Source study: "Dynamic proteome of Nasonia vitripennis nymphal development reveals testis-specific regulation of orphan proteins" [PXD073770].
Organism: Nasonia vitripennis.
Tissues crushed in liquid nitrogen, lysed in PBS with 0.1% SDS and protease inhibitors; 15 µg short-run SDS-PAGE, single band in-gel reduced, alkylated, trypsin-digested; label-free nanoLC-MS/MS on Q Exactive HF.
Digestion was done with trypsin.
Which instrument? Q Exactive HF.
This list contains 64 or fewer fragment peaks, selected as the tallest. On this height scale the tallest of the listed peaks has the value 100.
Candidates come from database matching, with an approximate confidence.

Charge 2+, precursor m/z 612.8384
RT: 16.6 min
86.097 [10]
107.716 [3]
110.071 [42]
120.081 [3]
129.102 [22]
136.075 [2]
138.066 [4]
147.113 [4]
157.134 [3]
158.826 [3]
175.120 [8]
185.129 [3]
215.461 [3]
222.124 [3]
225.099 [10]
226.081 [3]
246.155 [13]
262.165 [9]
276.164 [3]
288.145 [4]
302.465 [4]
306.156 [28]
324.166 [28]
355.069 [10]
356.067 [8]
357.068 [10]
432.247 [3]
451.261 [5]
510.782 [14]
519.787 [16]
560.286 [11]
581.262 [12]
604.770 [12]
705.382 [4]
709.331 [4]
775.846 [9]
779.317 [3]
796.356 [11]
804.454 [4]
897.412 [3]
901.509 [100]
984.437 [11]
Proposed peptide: VSHPVSQTITR (prob. 0.99)
Cleavages seen: 6 of 10
Organism: Nasonia vitripennis
Residues whose order the peaks leave open: V1-S2, S6-I9
Matched peaks: 175.12 is y1, 276.16 is y2, 705.38 is y6, 804.45 is y7, 901.51 is y8, 451.26 is y8++, 519.79 is y9++, 324.17 is b3, 510.78 is y9-H2O++, 306.16 is b3-H2O, 225.10 is internal-SH, 86.10 is immonium L/I, 110.07 is immonium H